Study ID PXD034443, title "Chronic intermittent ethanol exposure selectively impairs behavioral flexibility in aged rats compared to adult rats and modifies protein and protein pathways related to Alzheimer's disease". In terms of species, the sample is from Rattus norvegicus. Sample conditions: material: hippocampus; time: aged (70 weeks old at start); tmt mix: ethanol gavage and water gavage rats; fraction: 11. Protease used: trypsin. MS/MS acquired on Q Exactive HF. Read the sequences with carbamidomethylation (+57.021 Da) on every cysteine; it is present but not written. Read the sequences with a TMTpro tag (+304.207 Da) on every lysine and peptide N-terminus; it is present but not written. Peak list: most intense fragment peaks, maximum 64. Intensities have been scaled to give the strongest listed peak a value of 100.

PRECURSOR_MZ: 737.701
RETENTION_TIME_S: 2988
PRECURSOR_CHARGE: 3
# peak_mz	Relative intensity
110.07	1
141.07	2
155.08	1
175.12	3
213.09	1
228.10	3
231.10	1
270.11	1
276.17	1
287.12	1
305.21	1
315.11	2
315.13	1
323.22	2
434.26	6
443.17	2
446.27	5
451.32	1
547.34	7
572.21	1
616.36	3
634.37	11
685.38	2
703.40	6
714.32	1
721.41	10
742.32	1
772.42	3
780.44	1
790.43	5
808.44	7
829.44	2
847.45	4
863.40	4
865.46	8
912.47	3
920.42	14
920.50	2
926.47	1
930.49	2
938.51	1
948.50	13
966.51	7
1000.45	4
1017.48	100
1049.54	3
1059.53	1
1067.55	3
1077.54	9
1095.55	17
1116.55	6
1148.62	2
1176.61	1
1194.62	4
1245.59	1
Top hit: ELSSSGTEVPGCQEGLTR (near certain, 99%)
PTMs: only the fixed ones | Molecular formula: C84[13C]7H152N24[15N]2O35S | Calculated mass: 2210.0810 Da | Intensity explained: 88% | Bonds covered: 14 of 17 | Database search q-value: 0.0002 | Protein match: E3 ubiquitin-protein ligase BRE1B (Rnf40, Q8CJB9) | Position in protein: 117-134 | Taxon: Rattus norvegicus | Measured neutral mass: 2210.081 Da | Residues the ladder does not order: C12-E14, G15-L16
Fragment annotation:
155.08 → int PG
175.12 → y1+
213.09 → int TE-H2O
231.10 → int TE
276.17 → y2+
305.21 → whole tag
315.11 → int PGC
315.13 → int QEG
434.26 → b1+
443.17 → int PGCQ
446.27 → y4+
547.34 → b2+
572.21 → int PGCQE
616.36 → b3-H2O+
634.37 → b3+
703.40 → b4-H2O+
721.41 → b4+
780.44 → a5+
790.43 → b5-H2O+
808.44 → b5+
847.45 → b6-H2O+
863.40 → y7+
865.46 → b6+
920.42 → y8+
938.51 → a7+
948.50 → b7-H2O+
966.51 → b7+
1000.45 → y9-NH3+
1017.48 → y9+
1067.55 → a8+
1077.54 → b8-H2O+
1095.55 → b8+
1116.55 → y10+
1176.61 → b9-H2O+
1194.62 → b9+
1245.59 → y11+